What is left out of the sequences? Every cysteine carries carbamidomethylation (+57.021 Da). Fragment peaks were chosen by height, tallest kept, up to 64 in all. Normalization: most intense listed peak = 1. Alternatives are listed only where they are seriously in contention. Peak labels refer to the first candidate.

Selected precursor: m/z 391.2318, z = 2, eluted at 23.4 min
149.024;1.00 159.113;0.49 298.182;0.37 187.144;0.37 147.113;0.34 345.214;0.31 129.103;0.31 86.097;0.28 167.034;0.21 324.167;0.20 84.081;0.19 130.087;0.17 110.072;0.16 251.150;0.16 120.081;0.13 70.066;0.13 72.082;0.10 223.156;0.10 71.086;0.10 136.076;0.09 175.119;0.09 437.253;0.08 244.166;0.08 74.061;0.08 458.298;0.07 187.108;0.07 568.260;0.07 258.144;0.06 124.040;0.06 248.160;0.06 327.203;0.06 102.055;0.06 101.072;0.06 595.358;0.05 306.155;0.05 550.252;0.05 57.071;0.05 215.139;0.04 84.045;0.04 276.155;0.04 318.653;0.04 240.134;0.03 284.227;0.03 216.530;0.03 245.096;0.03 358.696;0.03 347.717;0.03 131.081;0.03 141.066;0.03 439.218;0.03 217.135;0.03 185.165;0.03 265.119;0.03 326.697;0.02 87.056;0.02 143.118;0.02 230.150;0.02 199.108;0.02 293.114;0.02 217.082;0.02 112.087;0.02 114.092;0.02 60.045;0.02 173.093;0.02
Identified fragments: 147.113 -> y1 +K | 248.160 -> y2 +T | 345.214 -> y3 +P | 458.298 -> y4 +I | 595.358 -> y5 +H | 298.182 -> y5++ | 347.717 -> y6++ +V | 187.108 -> b2 +SV | 324.167 -> b3 +H | 437.253 -> b4 +I | 129.103 -> y1-H2O | 130.087 -> y1-NH3 | 230.150 -> y2-H2O | 327.203 -> y3-H2O | 306.155 -> b3-H2O | 60.045 -> a1 | 159.113 -> a2 | 199.108 -> int(PT) | 223.156 -> int(HI-CO) | 251.150 -> int(HI) | 70.066 -> immonium P | 72.082 -> immonium V | 74.061 -> immonium T | 84.081 -> immonium K-NH3 | 86.097 -> immonium L/I | 110.072 -> immonium H
Peptide call: SVHIPTK
How sure: confident, 99%
Modified residues: none
Calculated monoisotopic mass: 780.4494 Da
Error: -0.4 ppm
Cleavages seen: 6 of 6
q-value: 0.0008
Species: Ectocarpus siliculosus
Neutral mass: 780.449 Da
Residues whose order the peaks leave open: none

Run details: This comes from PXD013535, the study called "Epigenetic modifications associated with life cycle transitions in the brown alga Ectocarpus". Sample source (organism): Ectocarpus siliculosus. Sample conditions: strain: Ec32; material: histones from isolated nuclei; extract: acid-extracted histones, SDS-PAGE gel band, protease digest. The sample was digested using trypsin. Instrument: Q Exactive HF-X, HCD.